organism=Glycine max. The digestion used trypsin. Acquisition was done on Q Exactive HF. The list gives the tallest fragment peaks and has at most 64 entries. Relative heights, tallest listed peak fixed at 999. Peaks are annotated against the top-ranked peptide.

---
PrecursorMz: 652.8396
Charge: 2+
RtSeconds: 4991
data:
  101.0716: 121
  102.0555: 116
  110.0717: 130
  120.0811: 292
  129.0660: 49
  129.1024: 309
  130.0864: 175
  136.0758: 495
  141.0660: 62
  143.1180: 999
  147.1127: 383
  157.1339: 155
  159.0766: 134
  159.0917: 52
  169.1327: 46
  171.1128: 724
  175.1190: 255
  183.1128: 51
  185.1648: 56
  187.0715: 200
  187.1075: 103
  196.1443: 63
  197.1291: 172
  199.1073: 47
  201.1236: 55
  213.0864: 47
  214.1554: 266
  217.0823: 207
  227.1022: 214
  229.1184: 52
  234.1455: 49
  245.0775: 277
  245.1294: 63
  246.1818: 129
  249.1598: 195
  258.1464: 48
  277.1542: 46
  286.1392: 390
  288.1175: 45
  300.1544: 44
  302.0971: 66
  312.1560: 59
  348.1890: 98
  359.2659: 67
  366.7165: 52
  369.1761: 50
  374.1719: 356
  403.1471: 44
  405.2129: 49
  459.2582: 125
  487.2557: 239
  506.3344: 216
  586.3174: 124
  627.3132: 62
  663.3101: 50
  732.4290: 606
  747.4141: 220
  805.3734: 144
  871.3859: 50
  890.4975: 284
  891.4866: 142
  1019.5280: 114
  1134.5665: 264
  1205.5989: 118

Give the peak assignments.
147.11 -> y1, 246.18 -> y2, 359.27 -> y3, 506.33 -> y4, 732.43 -> y6, 366.72 -> y6(2+), 890.50 -> y8, 1134.57 -> y10, 1205.60 -> y11, 171.11 -> b2, 286.14 -> b3, 129.10 -> y1-18, 130.09 -> y1-17, 143.12 -> a2, 258.15 -> a3, 141.07 -> internal-GT-18, 159.08 -> internal-GT, 187.07 -> internal-AD, 199.11 -> internal-TP, 217.08 -> internal-DE-28, 227.10 -> internal-PE, 245.08 -> internal-DE, 288.12 -> internal-EGT, 302.10 -> internal-DEG, 374.17 -> internal-PEF, 403.15 -> internal-DEGT, 487.26 -> internal-PEFL, 102.06 -> imm(E), 120.08 -> imm(F)

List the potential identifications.
VADEGTPEFLVK
How sure: very strong

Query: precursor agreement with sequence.
Since the calculated m/z is 652.8403, the error works out to -1.0 ppm.